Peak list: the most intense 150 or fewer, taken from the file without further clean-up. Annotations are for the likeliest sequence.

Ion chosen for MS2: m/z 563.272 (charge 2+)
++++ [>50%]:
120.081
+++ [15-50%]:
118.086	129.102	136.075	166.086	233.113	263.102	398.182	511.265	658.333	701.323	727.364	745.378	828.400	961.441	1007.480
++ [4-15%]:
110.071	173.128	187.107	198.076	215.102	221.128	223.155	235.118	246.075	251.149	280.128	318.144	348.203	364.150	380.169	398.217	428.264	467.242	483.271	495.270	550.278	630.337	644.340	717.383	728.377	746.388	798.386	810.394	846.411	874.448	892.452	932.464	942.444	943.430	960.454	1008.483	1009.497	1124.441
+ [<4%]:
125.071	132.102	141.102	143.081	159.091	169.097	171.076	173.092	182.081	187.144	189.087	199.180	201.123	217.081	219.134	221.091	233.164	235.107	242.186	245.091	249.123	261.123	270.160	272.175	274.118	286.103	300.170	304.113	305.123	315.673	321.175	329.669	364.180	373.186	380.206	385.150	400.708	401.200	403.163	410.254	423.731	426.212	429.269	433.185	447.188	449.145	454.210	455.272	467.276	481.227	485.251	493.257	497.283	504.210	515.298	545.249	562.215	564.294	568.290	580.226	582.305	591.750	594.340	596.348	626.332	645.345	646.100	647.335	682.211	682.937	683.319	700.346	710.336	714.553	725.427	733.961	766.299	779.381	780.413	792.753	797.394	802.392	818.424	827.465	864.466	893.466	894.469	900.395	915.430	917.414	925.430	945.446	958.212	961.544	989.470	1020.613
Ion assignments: 166.086 [y1], 280.128 [y2], 261.123 [b2], 398.182 [b3], 511.265 [b4], 658.333 [b5], 329.669 [b5++], 373.186 [b6++], 846.411 [b7], 960.454 [b8], 263.102 [y2-NH3], 364.150 [y3-NH3], 945.446 [y8-NH3], 380.169 [b3-H2O], 493.257 [b4-H2O], 364.180 [b6-H2O++], 828.400 [b7-H2O], 942.444 [b8-H2O], 943.430 [b8-NH3], 483.271 [a4], 630.337 [a5], 932.464 [a8], 171.076 [internal-ST-H2O], 189.087 [internal-ST], 223.155 [internal-HI-CO], 235.107 [internal-FS], 235.118 [internal-PH], 251.149 [internal-HI], 348.203 [internal-PHI], 398.217 [internal-HIF], 485.251 [internal-HIFS], 495.270 [internal-PHIF], 582.305 [internal-PHIFS], 110.071 [H immonium], 120.081 [F immonium], 136.075 [Y immonium]
Peptide call: YPHIFSTNF
Posterior probability: 99%
PTMs: none | Chemical formula: C55H72N12O14 | Calculated monoisotopic mass: 1124.5291 Da | Matched intensity: 43% | Bond coverage: 7 of 8 | Residues the ladder does not order: Y1-P2

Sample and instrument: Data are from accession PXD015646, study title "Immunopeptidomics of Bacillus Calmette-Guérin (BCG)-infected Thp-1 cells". Recorded for this sample: organism: Homo sapiens infected with Mycobacterium bovis BCG; strain: THP-1; material: macrophage-like cells (PMA-differentiated); treatment: infection with BCG-GFP; extract: HLA class I-bound peptides (W6/32 immunoprecipitation); fraction: pooled odd HPLC fractions. Protease digestion: not performed. What were the spectra measured on? Orbitrap Fusion Lumos.